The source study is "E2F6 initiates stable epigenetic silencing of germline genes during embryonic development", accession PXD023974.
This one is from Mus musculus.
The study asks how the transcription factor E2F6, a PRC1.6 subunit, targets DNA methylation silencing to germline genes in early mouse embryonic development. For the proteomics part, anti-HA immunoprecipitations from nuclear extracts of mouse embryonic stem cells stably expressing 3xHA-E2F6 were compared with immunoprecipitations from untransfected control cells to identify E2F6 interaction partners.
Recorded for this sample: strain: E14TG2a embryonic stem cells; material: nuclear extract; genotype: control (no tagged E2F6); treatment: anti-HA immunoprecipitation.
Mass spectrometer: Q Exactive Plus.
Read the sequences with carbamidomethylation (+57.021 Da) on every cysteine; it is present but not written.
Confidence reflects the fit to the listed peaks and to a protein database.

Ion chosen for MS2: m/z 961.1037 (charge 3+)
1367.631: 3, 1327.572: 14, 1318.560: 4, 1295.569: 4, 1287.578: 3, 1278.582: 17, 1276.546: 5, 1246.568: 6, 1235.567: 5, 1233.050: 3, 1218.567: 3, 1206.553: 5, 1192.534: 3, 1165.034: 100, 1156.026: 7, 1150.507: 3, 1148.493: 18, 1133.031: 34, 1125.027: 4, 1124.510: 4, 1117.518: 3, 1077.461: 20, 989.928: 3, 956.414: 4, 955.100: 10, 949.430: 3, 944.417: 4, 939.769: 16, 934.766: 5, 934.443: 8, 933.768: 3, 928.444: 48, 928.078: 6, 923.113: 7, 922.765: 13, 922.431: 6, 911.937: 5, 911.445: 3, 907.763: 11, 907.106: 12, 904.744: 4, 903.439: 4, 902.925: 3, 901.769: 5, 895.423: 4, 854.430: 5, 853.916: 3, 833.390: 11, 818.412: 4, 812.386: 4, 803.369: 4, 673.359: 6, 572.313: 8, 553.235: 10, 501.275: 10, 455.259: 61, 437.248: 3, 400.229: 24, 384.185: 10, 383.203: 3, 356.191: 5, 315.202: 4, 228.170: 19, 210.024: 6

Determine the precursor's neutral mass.
2880.289 Da, the result of (m/z minus 1.00728) times 3.

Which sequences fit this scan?
VKSGT[+79.9663]PPRPGSVTNM[+15.9949]QADECTATPQR
Certainty: good, 95%

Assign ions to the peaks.
400.229 y3 +PQR
501.275 y4 +T
572.313 y5 +A
673.359 y6 +T
833.390 y7 +C
1077.461 y9 +DE
1148.493 y10 +A
1276.546 y11 +Q
989.928 y18++
1165.034 y21++ +PPR
1327.572 y24++ +SGT[+79.9663]
928.078 y25+++ +K
228.170 b2 +VK
315.202 b3 +S
553.235 b5 +GT[+79.9663]
903.439 b8 +PPR
803.369 b15++
902.925 b17++ +QA
383.203 y3-NH3
944.417 y8-H2O
1133.031 y21-CH4SO++
1156.026 y21-H2O++
1206.553 y22-H3PO4++
1278.582 y24-H3PO4++
1295.569 y24-CH4SO++
1318.560 y24-H2O++
455.259 b5-H3PO4
818.412 b16-H3PO4++
911.445 b18-H3PO4++
1192.534 b23-H3PO4++
928.444 parent-H3PO4+++
939.769 parent-CH4SO+++
955.100 parent-H2O+++
911.937 b18-H3PO4++ 13C